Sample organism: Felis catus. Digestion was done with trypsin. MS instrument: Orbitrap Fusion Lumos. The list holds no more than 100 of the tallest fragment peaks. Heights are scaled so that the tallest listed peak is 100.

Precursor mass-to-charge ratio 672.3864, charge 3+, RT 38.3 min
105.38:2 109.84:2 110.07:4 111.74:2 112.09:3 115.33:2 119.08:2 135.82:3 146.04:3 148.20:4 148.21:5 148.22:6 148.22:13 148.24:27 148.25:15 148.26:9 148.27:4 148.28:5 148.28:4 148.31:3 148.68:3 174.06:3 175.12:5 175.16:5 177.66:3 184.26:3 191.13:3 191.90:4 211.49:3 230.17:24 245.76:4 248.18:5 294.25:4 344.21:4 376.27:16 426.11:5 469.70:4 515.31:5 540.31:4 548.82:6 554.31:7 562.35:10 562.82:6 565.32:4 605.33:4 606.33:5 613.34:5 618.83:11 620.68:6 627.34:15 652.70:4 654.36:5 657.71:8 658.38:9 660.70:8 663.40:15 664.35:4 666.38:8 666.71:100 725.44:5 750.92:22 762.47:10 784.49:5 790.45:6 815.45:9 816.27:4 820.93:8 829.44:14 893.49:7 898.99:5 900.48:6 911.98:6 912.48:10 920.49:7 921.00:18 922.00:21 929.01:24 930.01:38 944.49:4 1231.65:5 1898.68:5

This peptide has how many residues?
12 residues.

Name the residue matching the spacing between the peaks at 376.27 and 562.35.
Measured gap 186.08 versus residue mass 186.08: a match to tryptophan (W).

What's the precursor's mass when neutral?
2014.137 Da, obtained as 3 × (m/z − 1.00728).

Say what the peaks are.
376.27 y1 +K[TMT6plex], 562.35 y2 +W, 663.40 y3 +T, 762.47 y4 +V, 1231.65 y8, 750.92 y10^2 +LR, 815.45 y11^2 +E, 515.31 b2 +[TMT6plex]-RE, 784.49 b4 +LR, 562.82 b7^2 +PNE, 627.34 b8^2 +E, 554.31 b7-NH3^2, 618.83 b8-NH3^2, 666.38 prec-H2O^3, 666.71 prec-NH3^3, 112.09 imm R-NH3, 230.17 whole tag

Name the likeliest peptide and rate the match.
[TMT6plex]-RELRPNEEVTWK[TMT6plex] [0.99]